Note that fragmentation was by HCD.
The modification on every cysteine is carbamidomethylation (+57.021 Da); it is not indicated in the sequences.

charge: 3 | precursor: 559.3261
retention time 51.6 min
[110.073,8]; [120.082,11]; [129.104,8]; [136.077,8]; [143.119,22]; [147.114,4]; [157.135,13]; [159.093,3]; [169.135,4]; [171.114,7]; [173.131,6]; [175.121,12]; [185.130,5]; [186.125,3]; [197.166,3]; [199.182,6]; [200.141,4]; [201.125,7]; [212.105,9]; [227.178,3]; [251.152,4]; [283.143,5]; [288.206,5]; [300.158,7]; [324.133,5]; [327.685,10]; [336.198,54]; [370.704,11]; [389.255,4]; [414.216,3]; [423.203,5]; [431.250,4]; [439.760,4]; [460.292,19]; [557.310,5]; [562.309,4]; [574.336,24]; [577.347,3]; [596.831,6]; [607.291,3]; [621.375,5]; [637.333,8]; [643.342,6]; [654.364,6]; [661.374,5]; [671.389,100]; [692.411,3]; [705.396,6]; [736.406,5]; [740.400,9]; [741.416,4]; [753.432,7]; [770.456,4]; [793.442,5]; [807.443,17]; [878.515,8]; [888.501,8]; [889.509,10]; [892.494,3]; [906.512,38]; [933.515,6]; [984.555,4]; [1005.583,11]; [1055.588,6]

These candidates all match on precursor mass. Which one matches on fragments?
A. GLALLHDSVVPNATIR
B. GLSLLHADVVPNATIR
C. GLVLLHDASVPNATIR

B, sequence GLSLLHADVVPNATIR. Looking at matched b and y ions, we get 14 for A, 18 for B and 12 for C.

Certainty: 0.99
Marked peaks:
110.073 imm H
143.119 a2
171.114 b2
173.131 internal LS-28
175.121 y1
186.125 y3-18^2+
199.182 internal LL-28
201.125 internal LS
212.105 internal PN
227.178 internal LL
251.152 internal LH
283.143 internal PNA
288.206 y2
324.133 internal HAD
327.685 y6-17^2+
336.198 y6^2+
389.255 y3
423.203 internal HADV
460.292 y4
557.310 y5-17
574.336 y5
596.831 y11^2+
621.375 b6
654.364 y6-17
671.389 y6
692.411 b7
753.432 y14^2+
770.456 y7
807.443 b8
878.515 a9
888.501 b9-18
906.512 b9
984.555 y9
1005.583 b10
1055.588 y10